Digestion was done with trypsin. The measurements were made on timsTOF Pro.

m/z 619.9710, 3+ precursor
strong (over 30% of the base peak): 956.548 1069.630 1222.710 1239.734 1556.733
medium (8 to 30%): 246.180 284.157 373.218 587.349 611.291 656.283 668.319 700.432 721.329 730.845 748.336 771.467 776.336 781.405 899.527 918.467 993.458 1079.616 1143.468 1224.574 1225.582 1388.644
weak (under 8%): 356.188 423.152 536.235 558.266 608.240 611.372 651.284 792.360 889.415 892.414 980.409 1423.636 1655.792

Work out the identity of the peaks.
246.18 -> y2 +VK, 668.32 -> y6, 781.41 -> y7 +L, 918.47 -> y8 +H, 1225.58 -> y11 +GSY, 1388.64 -> y12 +Y, 1556.73 -> y14 +PA, 1655.79 -> y15 +V, 284.16 -> b3-H2O, 423.15 -> int(GSYD)

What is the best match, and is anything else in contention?
TTVPAYGSYHLGSYDVK
Match confidence: 99%

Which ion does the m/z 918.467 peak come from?
m/z 918.467 corresponds to y8, i.e. the last 8 residues (HLGSYDVK), charge 1+.

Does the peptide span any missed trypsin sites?
None.

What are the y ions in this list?
y2, y6, y7, y8, y11, y12, y14 and y15.